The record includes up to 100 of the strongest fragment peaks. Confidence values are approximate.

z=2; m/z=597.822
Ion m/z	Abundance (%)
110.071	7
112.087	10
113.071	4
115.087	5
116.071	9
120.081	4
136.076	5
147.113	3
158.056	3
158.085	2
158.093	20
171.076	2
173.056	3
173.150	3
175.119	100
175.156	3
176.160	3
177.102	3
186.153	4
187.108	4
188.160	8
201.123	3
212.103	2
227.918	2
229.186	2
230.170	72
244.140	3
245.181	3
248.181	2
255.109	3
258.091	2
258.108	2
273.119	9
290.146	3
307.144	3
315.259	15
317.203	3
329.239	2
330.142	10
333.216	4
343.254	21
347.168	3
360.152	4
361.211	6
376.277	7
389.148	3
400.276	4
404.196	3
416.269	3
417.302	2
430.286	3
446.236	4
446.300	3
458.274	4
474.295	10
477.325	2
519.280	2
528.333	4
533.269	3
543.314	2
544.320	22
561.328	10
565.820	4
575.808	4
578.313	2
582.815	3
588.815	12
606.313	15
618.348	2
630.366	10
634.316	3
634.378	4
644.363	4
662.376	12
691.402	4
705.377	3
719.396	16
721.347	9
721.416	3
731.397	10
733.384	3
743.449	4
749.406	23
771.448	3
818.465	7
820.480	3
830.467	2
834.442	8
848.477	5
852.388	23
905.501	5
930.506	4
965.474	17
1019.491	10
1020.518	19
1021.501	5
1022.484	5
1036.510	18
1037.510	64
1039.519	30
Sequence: [TMT6plex]-MTGSLVSDR (99%)
Modified residues: a TMT 6/10/11-plex tag on the N-terminus | Molecular formula: C46[13C]4H88N13[15N]O17S | Calculated mass: 1193.6277 Da | Organism: Homo sapiens | Neutral mass: 1193.629 Da
Peak identities: 112.087: immonium R-NH3, 158.093: y1-NH3+, 175.119: y1+, 230.170: whole tag, 273.119: y2-NH3+, 290.146: y2+, 333.216: a1+, 360.152: y3-NH3+, 361.211: b1+, 519.280: b3+, 588.815: precursor-H2O++, 606.313: b4+, 691.402: a5+, 719.396: b5+, 733.384: y7+, 818.465: b6+, 905.501: b7+, 1020.518: b8+

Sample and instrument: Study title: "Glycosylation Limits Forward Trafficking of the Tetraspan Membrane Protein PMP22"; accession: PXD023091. The sample was sourced from Homo sapiens. Sample details: strain: HEK293; material: cell lysate; treatment: anti-myc co-immunoprecipitation (PMP22 bait); extract: anti-myc immunoprecipitate; method: TMT 6-plex, MudPIT LC-MS/MS. The protein sample was treated with trypsin for digestion. Fragment ions were generated by HCD.